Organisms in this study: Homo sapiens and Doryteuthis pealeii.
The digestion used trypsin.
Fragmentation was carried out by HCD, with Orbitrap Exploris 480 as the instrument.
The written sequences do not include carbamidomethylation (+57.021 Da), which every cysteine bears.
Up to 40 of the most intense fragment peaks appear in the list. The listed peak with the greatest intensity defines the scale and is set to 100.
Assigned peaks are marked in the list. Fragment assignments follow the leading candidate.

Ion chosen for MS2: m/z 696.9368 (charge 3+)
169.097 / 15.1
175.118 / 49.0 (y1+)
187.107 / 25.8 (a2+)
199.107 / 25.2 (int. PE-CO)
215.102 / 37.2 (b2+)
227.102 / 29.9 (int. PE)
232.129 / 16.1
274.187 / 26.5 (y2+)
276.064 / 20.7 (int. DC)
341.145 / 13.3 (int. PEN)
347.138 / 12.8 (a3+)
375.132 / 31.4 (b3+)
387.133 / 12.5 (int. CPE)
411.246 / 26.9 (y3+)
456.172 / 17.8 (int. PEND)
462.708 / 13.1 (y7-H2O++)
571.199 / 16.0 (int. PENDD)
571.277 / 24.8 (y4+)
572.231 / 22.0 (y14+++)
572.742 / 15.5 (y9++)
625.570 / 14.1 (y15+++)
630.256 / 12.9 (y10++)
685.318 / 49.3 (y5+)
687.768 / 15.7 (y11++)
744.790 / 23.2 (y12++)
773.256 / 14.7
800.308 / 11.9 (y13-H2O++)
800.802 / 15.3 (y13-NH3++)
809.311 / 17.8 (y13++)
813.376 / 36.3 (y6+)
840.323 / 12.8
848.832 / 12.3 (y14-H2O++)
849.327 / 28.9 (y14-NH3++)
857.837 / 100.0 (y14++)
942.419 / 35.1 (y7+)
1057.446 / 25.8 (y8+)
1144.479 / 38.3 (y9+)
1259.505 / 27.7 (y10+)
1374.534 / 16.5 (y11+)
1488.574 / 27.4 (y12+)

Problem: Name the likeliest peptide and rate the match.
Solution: VDCPENDDSDEQNCHVR (prob. 0.99)